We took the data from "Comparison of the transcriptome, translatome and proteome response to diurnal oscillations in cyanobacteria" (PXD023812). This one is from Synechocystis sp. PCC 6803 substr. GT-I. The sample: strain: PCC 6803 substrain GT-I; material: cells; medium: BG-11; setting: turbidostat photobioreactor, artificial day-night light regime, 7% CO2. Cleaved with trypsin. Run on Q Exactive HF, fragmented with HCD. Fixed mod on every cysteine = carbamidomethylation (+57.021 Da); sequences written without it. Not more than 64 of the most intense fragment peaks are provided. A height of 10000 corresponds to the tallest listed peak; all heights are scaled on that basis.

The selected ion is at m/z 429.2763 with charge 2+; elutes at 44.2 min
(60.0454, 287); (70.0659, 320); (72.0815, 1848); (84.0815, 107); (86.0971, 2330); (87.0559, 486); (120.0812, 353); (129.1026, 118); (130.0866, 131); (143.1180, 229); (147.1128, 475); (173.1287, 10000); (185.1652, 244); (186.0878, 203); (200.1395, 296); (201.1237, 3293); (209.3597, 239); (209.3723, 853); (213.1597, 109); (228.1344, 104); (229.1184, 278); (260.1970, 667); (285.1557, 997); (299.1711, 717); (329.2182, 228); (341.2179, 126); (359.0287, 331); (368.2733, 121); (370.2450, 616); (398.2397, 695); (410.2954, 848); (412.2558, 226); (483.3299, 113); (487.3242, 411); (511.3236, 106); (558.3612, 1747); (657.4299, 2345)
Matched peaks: 147.11 (y1), 260.20 (y2), 487.32 (y4), 558.36 (y5), 657.43 (y6), 329.22 (y6^2), 201.12 (b2), 129.10 (y1-18), 130.09 (y1-17), 60.05 (a1), 173.13 (a2), 185.17 (LV-28 internal), 186.09 (AN internal), 200.14 (NL-28 internal), 213.16 (LV internal), 228.13 (NL internal), 285.16 (VAN internal), 299.17 (ANL internal), 341.22 (NLL internal), 398.24 (LVAN internal), 412.26 (ANLL internal), 72.08 (immonium V), 84.08 (immonium K-17), 86.10 (immonium L/I), 87.06 (immonium N)
Top hit: SLVANLLK, probability 0.99
Elemental formula: C39H72N10O11
Calculated monoisotopic mass: 856.5382 Da
Error: -0.2 ppm
Intensity explained: 86%
Backbone bonds with an ion: 5 of 7
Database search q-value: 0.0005
Protein match: Poly(3-hydroxyalkanoate) polymerase subunit PhaC (phaC, P73390)
Location: 105-112
Neutral mass: 856.538 Da